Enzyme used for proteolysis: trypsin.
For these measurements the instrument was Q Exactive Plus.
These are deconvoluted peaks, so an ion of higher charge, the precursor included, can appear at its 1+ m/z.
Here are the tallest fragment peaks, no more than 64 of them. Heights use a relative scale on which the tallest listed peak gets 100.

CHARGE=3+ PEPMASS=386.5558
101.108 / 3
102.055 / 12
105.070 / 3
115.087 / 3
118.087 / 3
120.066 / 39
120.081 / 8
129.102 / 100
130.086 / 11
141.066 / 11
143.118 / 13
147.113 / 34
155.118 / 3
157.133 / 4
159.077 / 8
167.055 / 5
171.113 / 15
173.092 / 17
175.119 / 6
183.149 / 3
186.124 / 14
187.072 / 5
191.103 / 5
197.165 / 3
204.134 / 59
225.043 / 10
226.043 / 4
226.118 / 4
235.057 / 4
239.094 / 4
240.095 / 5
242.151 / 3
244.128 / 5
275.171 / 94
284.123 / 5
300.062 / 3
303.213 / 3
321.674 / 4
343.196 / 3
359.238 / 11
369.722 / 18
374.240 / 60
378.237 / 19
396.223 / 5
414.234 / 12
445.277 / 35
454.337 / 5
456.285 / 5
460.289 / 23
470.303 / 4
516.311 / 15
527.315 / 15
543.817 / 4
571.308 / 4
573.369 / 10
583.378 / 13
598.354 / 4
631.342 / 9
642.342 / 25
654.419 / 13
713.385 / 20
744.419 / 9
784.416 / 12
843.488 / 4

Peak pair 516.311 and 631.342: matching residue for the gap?
The gap equals 115.031 and corresponds to aspartate (D), which has a residue mass of 115.027.

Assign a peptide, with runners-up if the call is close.
ADKVLDAAVAGK [99%]

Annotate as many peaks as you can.
147.113: y1
204.134: y2
275.171: y3
374.240: y4
445.277: y5
516.311: y6
631.342: y7
744.419: y8
843.488: y9
543.817: y11 2+
187.072: b2
414.234: b4
527.315: b5
642.342: b6
321.674: b6 2+
713.385: b7
784.416: b8
129.102: y1-H2O
130.086: y1-NH3
186.124: y2-H2O
396.223: b4-H2O
159.077: a2
143.118: int AV-CO
171.113: int AV
242.151: int AAV
244.128: int DK
343.196: int DKV
456.285: int DKVL
101.108: imm. K

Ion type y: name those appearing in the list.
y1, y2, y3, y4, y5, y6, y7, y8, y9 and y11.

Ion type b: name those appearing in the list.
b2, b4, b5, b6, b7 and b8.

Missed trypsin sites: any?
Missed cleavages: 1; C-terminal to K3.

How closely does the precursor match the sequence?
With a calculated m/z of 386.5557, the error comes to +0.3 ppm.